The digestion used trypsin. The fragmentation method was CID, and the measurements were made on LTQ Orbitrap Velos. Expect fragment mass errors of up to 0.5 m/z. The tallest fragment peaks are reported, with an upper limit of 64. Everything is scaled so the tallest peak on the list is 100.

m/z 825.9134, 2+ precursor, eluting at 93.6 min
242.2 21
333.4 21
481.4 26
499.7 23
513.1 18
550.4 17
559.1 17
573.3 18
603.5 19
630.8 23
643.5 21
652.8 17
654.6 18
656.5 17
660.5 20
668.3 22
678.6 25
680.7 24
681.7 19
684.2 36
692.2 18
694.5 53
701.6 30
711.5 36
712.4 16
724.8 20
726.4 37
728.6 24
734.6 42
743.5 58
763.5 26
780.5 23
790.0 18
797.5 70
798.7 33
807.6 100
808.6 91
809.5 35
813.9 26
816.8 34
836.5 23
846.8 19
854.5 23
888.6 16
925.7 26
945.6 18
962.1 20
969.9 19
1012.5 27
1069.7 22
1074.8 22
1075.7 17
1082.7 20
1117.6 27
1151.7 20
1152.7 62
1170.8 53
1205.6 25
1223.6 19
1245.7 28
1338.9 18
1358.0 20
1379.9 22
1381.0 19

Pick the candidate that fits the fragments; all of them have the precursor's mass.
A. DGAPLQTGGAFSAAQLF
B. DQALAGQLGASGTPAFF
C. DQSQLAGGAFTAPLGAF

Final answer: B, DQALAGQLGASGTPAFF.

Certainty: almost certain
Annotation: {"y4 or b5-H2O": 481.4, "a7": 656.5, "b7": 684.2, "y7": 726.4, "b8-NH3": 780.5, "y8": 797.5, "y8 isotope": 798.7, "p-H2O²⁺": 816.8, "b9-H2O or y9-H2O": 836.5, "y9 or b9": 854.5, "b11": 1012.5, "b12": 1069.7, "y12": 1152.7, "y13": 1223.6, "b15": 1338.9}